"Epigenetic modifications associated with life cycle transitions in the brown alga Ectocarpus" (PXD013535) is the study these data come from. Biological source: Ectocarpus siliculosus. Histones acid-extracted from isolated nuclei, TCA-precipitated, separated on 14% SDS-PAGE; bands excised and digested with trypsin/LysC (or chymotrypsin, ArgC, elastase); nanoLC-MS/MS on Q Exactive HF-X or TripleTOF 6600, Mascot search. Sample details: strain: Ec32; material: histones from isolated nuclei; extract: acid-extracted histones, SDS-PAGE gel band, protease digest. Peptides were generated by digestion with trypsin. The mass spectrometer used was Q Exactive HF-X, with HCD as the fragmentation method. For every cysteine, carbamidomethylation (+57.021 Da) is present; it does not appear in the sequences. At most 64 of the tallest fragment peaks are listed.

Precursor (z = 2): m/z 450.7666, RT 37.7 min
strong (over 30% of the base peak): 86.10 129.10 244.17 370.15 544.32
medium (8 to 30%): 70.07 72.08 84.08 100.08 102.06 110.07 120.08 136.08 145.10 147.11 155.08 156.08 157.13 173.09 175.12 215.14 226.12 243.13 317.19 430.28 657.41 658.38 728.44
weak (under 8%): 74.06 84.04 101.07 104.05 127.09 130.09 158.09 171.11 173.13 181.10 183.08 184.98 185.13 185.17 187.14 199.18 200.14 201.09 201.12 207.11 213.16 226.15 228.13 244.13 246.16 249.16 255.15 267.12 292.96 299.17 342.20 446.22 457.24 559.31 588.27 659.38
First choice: ATALNLAAR
Posterior probability: 99%
Alternatives: none close
Modifications: none | Elemental formula: C38H69N13O12 | Precursor mass error: -0.2 ppm | Bonds covered: 7 of 8 | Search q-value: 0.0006 | Taxon: Ectocarpus siliculosus | Measured neutral mass: 899.519 Da | Order not fixed by the main ion series: A1-T2
Fragment matches: immonium T at 74.06; immonium L/I at 86.10; a(2) at 145.10; b(2)-H2O at 155.08; y(1)-NH3 at 158.09; b(2) at 173.09; y(1) at 175.12; b(3)-H2O at 226.12; b(3) at 244.13; y(2) at 246.16; int. ALN at 299.17; y(3) at 317.19; y(4) at 430.28; y(5) at 544.32; y(6) at 657.41; y(7) at 728.44